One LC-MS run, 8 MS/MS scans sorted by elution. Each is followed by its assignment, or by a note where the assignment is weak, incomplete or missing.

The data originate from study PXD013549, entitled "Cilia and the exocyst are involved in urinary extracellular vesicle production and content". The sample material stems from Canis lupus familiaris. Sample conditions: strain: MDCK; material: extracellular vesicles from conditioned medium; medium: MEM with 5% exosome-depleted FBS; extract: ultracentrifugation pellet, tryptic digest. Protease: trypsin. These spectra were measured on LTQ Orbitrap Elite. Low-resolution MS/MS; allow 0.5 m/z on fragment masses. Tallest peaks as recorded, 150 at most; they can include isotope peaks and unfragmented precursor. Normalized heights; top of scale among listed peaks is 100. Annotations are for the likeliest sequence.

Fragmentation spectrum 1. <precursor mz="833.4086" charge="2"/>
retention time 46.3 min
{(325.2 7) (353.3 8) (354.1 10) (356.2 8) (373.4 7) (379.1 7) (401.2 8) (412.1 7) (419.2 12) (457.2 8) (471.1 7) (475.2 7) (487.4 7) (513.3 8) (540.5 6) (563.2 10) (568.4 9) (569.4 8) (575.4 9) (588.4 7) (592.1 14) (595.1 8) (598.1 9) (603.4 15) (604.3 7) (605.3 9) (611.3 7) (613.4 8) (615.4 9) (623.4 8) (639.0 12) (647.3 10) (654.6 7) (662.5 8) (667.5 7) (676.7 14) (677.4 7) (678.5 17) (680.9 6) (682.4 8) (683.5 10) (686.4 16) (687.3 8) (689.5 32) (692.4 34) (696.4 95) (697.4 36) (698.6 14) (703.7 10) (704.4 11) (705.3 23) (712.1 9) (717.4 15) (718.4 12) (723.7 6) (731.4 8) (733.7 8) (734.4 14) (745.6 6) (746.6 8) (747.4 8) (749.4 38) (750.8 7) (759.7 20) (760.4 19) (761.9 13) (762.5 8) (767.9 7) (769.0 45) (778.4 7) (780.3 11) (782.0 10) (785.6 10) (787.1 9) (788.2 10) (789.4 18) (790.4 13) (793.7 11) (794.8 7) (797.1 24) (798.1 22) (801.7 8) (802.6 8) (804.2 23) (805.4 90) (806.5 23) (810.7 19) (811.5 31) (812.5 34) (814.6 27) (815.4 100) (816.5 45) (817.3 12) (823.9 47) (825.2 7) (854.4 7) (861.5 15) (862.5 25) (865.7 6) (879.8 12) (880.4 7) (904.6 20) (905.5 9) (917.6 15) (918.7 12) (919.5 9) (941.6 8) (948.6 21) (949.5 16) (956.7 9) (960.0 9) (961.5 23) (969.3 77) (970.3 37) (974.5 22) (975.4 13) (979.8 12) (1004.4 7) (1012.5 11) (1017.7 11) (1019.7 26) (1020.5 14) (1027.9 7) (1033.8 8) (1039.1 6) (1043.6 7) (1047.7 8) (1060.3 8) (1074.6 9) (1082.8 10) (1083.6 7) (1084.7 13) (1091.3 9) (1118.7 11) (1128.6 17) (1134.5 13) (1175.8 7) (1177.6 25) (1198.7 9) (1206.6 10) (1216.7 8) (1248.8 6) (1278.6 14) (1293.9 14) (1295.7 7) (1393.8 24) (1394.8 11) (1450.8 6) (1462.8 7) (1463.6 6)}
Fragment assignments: none
ID: no peptide assigned

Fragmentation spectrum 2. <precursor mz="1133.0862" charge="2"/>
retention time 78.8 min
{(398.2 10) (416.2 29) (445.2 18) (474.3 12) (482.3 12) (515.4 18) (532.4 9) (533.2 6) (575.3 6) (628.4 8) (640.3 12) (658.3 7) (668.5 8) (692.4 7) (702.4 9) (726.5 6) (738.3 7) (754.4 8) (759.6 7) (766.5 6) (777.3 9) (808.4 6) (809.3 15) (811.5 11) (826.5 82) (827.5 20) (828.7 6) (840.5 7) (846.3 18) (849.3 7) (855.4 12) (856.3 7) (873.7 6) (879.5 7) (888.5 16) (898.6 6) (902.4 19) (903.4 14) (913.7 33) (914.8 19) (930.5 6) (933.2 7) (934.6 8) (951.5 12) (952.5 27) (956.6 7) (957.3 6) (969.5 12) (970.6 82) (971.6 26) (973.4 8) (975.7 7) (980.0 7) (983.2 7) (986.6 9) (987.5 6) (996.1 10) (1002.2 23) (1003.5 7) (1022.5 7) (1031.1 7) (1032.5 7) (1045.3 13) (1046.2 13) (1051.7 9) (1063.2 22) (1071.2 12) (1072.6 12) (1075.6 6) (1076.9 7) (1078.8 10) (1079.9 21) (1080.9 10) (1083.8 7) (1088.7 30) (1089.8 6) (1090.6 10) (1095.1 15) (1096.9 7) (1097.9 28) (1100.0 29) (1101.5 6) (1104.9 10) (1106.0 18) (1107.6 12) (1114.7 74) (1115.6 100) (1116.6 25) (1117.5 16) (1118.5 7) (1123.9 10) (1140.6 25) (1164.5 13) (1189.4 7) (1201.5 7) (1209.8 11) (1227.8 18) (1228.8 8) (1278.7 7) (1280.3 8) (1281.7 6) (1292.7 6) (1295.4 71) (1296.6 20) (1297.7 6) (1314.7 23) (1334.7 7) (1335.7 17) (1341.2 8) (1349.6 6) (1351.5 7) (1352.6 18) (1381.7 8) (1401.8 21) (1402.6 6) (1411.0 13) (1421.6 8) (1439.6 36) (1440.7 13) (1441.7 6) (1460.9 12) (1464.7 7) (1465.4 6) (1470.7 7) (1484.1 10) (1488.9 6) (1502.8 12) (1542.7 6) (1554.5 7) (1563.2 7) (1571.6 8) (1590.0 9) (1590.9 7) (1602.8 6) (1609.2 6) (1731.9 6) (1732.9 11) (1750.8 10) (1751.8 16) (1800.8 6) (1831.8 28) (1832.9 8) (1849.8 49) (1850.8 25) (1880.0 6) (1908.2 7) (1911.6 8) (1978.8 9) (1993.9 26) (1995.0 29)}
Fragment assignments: 416.2 [y(4)], 515.4 [y(5) +V], 628.4 [y(6) +I], 826.5 [y(8) +PT], 913.7 [y(9) +S], 970.6 [y(10) +G], 1140.6 [y(12) +GL], 1227.8 [y(13) +S], 1314.7 [y(14) +S], 1401.8 [y(15) +S], 1488.9 [y(16) +S], 1590.0 [y(17) +T], 474.3 [b(4)], 575.3 [b(5) +T], 777.3 [b(7) +TT], 951.5 [b(9) +SS], 1295.4 [b(13)], 1352.6 [b(14) +G], 1439.6 [b(15) +S], 1750.8 [b(18) +PTI], 1849.8 [b(19) +V], 1993.9 [b(21) +GS], 398.2 [y(4)-H2O], 808.4 [y(8)-H2O], 809.3 [y(8)-NH3], 952.5 [y(10)-H2O], 1470.7 [y(16)-H2O], 658.3 [b(6)-H2O], 759.6 [b(7)-H2O], 846.3 [b(8)-H2O], 1107.6 [b(11)-H2O], 1164.5 [b(12)-H2O], 1334.7 [b(14)-H2O], 1421.6 [b(15)-H2O], 1732.9 [b(18)-H2O], 1831.8 [b(19)-H2O], 1123.9 [precursor-H2O++], 827.5 [y(8) isotope], 914.8 [y(9) isotope], 971.6 [y(10) isotope], 1228.8 [y(13) isotope], 1402.6 [y(15) isotope], 1440.7 [b(15) isotope], 1590.9 [y(17) isotope], 1832.9 [b(19)-H2O isotope], 1850.8 [b(19) isotope], 1995.0 [b(21) isotope]
ID: [+57.0215]-TTITTTTSSSSGLGSPTIVGSPR
ID confidence: 0.75
Competing matches: none

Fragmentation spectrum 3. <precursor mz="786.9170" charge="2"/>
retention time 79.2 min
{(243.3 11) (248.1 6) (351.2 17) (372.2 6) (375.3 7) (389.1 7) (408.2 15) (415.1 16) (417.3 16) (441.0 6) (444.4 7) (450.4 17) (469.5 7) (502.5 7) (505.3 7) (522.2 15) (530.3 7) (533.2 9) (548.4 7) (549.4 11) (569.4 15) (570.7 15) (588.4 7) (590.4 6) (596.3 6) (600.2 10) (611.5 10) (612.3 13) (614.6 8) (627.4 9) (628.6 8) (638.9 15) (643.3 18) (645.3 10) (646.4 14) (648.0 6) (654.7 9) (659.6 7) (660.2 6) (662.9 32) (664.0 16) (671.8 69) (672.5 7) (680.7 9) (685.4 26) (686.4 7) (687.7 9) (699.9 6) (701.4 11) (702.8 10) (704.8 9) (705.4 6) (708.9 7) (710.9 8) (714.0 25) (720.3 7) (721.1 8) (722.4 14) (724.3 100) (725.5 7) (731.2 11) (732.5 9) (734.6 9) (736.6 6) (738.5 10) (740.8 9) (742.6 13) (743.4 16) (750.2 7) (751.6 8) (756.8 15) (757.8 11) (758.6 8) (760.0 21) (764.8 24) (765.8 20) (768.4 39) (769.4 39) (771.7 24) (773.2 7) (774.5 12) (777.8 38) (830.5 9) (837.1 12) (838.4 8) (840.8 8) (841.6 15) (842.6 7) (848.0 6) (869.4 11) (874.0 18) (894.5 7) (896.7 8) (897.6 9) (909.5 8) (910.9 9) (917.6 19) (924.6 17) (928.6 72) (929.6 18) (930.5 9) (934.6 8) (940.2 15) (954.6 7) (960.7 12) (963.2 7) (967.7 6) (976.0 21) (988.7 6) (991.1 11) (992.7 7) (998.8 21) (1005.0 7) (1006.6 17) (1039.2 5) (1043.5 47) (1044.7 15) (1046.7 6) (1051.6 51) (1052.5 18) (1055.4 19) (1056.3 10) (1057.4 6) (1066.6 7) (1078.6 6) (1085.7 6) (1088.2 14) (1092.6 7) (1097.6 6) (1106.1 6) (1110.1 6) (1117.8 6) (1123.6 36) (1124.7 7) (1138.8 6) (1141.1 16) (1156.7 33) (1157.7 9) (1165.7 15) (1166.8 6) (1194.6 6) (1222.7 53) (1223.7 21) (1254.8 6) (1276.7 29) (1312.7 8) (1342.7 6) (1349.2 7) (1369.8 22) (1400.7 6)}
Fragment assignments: 351.2 [y(3) +FGK], 450.4 [y(4) +V], 549.4 [y(5) +V], 743.4 [y(6) +H[+57.0215]], 372.2 [y(6)++], 928.6 [y(8) +GK], 1043.5 [y(9) +D], 1156.7 [y(10) +L], 1342.7 [y(11) +W], 671.8 [y(11)++], 417.3 [b(3) +TEW], 530.3 [b(4) +L], 645.3 [b(5) +D], 830.5 [b(7) +GK], 1123.6 [b(9) +H[+57.0215]V], 1222.7 [b(10) +V], 1369.8 [b(11) +F], 662.9 [y(11)-H2O++], 627.4 [b(5)-H2O], 1006.6 [b(8)-H2O], 389.1 [a(3)], 1194.6 [a(10)], 777.8 [precursor-H2O++], 929.6 [y(8) isotope], 1044.7 [y(9) isotope], 1124.7 [b(9) isotope], 1157.7 [y(10) isotope], 1223.7 [b(10) isotope]
ID: TEWLDGKH[+57.0215]VVFGK
ID confidence: 0.60
Competing matches: TEWLDGK[+57.0215]HVVFGK, 0.15
Localization is not certain.

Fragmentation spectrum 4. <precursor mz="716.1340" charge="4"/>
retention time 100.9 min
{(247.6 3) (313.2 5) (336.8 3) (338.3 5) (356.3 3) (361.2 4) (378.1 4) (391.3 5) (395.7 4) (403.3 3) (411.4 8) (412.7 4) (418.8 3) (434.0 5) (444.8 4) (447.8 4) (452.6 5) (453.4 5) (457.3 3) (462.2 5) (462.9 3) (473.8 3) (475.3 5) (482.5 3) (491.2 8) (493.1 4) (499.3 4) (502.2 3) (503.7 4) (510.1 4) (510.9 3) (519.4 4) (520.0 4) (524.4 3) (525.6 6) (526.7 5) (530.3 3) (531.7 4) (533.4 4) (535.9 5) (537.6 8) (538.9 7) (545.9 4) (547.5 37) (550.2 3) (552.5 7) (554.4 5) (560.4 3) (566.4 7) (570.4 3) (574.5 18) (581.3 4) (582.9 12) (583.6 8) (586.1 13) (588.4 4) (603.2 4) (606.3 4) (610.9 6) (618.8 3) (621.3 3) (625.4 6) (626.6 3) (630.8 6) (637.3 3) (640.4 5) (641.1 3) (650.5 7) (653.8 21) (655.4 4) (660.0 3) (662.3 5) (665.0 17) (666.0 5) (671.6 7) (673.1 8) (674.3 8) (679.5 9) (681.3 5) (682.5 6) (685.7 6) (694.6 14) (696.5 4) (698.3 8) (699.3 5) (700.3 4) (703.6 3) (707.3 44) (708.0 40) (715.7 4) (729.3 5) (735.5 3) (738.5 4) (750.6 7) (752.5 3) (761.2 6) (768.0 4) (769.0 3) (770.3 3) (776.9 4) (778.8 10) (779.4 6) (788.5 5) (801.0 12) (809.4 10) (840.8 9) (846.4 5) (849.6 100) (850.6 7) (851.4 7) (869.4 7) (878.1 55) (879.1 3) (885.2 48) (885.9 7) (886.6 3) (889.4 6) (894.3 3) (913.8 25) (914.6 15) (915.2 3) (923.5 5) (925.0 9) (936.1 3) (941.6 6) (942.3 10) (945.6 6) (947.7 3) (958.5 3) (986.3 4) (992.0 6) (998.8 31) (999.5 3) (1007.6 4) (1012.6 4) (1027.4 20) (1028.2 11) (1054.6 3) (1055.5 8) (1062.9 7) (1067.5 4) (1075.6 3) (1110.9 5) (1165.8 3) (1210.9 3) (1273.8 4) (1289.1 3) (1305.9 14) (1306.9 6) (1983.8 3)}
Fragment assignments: 603.2 [y(5)], 851.4 [y(7) +TF], 1305.9 [y(11)], 653.8 [y(11)++], 801.0 [y(14)++ +GTH], 849.6 [y(15)++ +P], 885.2 [y(16)++ +A], 998.8 [y(18)++ +NL], 625.4 [b(5)], 738.5 [b(6) +L], 491.2 [b(8)++ +QN], 547.5 [b(9)++ +L], 582.9 [b(10)++ +A], 778.8 [b(14)++ or y(21)-H2O+++], 1306.9 [y(11) isotope]
ID: [+57.0215]-RKPADLQNLAPGTHPPFITFNNEVK
ID confidence: 0.35
Competing matches: RK[+57.0215]PADLQNLAPGTHPPFITFNNEVK, 0.20; RKPAD[+57.0215]LQNLAPGTHPPFITFNNEVK, 0.15
Localization is not certain.

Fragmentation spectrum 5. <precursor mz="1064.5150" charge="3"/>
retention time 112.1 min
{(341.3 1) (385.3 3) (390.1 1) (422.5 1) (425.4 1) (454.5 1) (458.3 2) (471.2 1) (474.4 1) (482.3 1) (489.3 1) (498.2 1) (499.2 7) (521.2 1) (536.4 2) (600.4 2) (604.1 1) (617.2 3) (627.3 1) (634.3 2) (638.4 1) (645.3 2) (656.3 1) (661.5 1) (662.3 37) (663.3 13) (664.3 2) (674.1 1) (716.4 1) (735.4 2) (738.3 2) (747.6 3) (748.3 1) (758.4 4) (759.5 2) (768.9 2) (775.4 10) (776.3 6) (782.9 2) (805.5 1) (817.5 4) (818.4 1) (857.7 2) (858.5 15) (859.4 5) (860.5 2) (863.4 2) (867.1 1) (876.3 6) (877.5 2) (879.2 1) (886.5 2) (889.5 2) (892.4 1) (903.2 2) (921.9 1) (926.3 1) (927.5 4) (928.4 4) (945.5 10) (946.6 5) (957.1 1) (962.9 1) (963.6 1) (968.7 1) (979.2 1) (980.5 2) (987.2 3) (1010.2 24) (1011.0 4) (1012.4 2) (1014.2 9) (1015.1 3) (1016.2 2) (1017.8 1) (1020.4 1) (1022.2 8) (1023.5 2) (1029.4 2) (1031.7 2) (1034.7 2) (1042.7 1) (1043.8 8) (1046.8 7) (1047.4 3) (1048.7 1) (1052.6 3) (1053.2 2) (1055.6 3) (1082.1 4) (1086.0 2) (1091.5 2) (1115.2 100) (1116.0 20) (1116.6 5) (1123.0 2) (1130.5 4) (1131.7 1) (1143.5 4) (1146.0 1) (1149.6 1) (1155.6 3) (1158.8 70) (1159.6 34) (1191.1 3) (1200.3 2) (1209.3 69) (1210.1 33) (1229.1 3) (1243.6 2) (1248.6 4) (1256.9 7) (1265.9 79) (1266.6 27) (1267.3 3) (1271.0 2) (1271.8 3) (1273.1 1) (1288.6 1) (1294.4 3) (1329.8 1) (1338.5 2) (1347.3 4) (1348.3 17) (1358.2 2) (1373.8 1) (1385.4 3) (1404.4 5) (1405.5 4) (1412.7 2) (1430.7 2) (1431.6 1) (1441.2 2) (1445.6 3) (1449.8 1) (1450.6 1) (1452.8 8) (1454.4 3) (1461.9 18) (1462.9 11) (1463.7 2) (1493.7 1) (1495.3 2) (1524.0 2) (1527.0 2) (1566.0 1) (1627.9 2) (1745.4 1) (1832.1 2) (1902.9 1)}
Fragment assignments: 817.5 [y(7)], 1010.2 [y(18)++], 1115.2 [y(20)++ +PL], 1158.8 [y(21)++ +S], 1209.3 [y(22)++ +T], 1265.9 [y(23)++ +L], 1347.3 [y(24)++ +Y], 1404.4 [y(25)++ +N], 1461.9 [y(26)++ +D], 385.3 [b(3) +[+57.0215]-VLD], 499.2 [b(4) +N], 662.3 [b(5) +Y], 775.4 [b(6) +L], 876.3 [b(7) +T], 1627.9 [b(14)], 987.2 [b(17)++ +DET], 1130.5 [b(20)++ +SAE], 758.4 [b(6)-NH3], 858.5 [b(7)-H2O], 945.5 [b(8)-H2O], 1155.6 [b(10)-H2O], 927.5 [b(16)-H2O++], 663.3 [b(5) isotope], 759.5 [b(6)-NH3 isotope], 776.3 [b(6) isotope], 818.4 [y(7) isotope], 946.6 [b(8)-H2O isotope]
ID: [+57.0215]-VLDNYLTSPLPEEVDETSAEDEGISQRK
ID confidence: 0.40
Competing matches: none

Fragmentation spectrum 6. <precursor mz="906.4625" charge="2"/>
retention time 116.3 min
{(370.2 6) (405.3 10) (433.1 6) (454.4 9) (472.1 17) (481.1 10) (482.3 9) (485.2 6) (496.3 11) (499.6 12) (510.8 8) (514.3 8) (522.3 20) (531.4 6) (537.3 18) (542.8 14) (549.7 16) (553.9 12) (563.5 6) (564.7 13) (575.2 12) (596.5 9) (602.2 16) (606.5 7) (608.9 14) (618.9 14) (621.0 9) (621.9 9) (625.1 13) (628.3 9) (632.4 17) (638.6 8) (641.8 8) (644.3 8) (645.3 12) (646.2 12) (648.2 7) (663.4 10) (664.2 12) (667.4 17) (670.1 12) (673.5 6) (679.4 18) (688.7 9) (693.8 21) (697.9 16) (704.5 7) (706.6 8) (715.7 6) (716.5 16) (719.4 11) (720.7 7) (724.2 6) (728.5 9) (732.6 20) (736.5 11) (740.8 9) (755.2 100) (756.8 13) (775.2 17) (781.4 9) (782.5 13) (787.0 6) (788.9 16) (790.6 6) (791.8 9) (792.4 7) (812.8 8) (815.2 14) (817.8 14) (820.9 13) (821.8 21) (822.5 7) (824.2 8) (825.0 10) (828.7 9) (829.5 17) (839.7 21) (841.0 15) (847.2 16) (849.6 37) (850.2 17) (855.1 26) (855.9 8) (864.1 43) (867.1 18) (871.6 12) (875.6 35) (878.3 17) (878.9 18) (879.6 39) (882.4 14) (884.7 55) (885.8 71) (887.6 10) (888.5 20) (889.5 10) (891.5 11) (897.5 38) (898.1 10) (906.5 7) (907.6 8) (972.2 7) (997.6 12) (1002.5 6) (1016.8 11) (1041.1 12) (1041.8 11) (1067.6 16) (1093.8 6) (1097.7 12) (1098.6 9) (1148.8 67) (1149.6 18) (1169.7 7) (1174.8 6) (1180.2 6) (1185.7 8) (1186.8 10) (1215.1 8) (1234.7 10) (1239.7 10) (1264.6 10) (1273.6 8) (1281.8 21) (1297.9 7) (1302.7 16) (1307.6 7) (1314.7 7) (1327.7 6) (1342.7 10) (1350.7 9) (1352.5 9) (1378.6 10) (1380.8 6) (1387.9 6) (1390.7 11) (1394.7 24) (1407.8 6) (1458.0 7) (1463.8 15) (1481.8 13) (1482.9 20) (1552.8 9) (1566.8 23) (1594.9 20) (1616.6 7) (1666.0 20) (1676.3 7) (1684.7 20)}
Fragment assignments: 715.7 [y(7)], 1148.8 [y(10) +YRN], 575.2 [y(10)++], 1407.8 [y(13) +SGD], 704.5 [y(13)++], 755.2 [y(14)++ +T], 405.3 [b(4)], 1394.7 [b(13)], 1481.8 [b(14) +S], 1594.9 [b(15) +L], 1666.0 [b(16) +A], 1463.8 [b(14)-H2O], 897.5 [precursor-H2O++], 1149.6 [y(10) isotope]
ID: TSDTSGDYRNALLSLAK
ID confidence: 0.99
Competing matches: none
Mods: none; Calculated monoisotopic mass: 1810.9061 Da; Precursor mass error: +2.4 ppm

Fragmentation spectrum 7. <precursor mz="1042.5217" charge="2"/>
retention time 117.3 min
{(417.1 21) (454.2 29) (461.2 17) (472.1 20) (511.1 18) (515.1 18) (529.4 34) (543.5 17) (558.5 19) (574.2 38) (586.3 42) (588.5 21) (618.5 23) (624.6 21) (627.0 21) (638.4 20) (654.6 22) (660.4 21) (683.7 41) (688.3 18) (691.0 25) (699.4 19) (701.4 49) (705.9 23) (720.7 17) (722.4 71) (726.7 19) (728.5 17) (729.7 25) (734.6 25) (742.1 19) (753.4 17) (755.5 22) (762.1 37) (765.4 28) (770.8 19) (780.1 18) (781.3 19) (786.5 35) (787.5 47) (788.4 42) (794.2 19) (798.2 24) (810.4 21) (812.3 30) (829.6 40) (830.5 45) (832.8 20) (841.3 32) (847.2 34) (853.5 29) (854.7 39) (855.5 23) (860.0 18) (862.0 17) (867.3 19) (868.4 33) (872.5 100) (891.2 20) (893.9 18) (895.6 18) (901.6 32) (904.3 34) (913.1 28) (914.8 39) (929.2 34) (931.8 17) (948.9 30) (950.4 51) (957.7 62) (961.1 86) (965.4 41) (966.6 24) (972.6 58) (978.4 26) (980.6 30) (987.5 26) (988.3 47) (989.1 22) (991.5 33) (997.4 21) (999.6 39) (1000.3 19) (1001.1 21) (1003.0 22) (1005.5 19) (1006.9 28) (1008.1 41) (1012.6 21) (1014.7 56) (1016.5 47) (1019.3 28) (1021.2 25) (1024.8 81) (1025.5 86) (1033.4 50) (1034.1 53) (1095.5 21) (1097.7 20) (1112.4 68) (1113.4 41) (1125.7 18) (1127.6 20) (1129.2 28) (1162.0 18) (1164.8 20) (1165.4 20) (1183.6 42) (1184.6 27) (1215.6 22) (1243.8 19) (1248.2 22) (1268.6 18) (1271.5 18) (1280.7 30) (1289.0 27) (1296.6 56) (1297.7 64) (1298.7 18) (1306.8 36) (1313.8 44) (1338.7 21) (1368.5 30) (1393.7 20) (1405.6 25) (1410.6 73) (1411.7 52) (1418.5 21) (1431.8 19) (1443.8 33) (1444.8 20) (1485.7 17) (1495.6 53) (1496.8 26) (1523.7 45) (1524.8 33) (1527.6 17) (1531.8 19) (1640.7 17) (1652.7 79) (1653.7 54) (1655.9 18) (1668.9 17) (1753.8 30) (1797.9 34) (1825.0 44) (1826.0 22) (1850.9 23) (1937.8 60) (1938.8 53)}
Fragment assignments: 901.6 [y(8)], 972.6 [y(9) +A], 1243.8 [y(11) +RD], 1443.8 [y(13) +AE], 722.4 [y(13)++], 780.1 [y(14)++ +D], 853.5 [y(15)++ +F], 961.1 [y(17)++ +TN], 841.3 [b(7)], 997.4 [b(8) +R], 1112.4 [b(9) +D], 1296.6 [b(11) +AL], 1410.6 [b(12) +N], 1523.7 [b(13) +I], 1652.7 [b(14) +E], 1753.8 [b(15) +T], 1825.0 [b(16) +A], 1165.4 [b(10)-H2O], 1393.7 [b(12)-NH3], 1033.4 [precursor-H2O++], 1113.4 [b(9) isotope], 1411.7 [b(12) isotope], 1444.8 [y(13) isotope], 1524.8 [b(13) isotope], 1653.7 [b(14) isotope], 1826.0 [b(16) isotope]
ID: YTNFDAERDALNIETAIK
ID confidence: 0.99
Competing matches: none
Mods: none; Calculated monoisotopic mass: 2083.0222 Da; Precursor mass error: +3.2 ppm

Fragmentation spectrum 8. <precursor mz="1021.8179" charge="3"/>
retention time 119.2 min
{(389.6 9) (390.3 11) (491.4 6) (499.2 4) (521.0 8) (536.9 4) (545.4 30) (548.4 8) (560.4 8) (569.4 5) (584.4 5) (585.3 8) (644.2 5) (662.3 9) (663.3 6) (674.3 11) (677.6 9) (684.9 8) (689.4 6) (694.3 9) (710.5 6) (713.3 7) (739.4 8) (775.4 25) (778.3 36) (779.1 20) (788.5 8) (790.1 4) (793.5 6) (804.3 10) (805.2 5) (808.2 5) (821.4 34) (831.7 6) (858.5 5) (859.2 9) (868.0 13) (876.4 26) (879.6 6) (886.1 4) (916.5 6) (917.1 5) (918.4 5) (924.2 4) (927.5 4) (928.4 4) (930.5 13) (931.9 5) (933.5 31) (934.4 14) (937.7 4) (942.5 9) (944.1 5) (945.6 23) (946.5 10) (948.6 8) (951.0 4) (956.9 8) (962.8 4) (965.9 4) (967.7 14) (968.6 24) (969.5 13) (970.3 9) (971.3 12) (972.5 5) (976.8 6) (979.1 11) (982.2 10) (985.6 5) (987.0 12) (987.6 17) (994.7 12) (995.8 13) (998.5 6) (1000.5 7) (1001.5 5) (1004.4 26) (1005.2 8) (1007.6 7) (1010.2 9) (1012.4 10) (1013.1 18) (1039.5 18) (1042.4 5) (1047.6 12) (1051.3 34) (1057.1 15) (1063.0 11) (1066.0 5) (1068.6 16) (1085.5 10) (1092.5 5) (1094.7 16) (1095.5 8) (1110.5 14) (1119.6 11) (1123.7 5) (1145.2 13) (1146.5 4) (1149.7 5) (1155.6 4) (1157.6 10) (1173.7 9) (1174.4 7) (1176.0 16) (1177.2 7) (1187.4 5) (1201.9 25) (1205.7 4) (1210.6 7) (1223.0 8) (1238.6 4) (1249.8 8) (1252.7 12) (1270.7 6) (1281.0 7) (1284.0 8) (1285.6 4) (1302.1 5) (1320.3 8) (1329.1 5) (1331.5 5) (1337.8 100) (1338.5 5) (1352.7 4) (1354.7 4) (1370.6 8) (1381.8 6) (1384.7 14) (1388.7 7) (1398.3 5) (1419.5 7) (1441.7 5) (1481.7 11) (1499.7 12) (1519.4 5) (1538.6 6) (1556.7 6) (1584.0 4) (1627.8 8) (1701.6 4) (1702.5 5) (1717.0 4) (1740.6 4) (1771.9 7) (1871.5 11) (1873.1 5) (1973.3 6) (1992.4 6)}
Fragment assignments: 390.3 [y(3) +SQR], 560.4 [y(5) +GI], 689.4 [y(6) +E], 804.3 [y(7) +D], 933.5 [y(8) +E], 1004.4 [y(9) +A], 1051.3 [y(19)++], 1094.7 [y(20)++ +S], 1145.2 [y(21)++ +T], 1201.9 [y(22)++ +L], 499.2 [b(4)], 662.3 [b(5) +Y], 775.4 [b(6) +L], 876.4 [b(7) +T], 1173.7 [b(10) +SPL], 1270.7 [b(11) +P], 1627.8 [b(14) +EEV], 987.0 [b(17)++ +DET], 1337.8 [b(24)++], 858.5 [b(7)-H2O], 1155.6 [b(10)-H2O], 1057.1 [b(19)-H2O++], 1252.7 [b(22)++ or b(11)-H2O], 805.2 [y(7) isotope], 934.4 [y(8) isotope], 1005.2 [y(9) isotope]
ID: [+57.0215]-VLDNYLTSPLPEEVDETSAEDEGISQR
ID confidence: 0.60
Competing matches: VLD[+57.0215]NYLTSPLPEEVDETSAEDEGISQR, 0.05
Localization is not certain.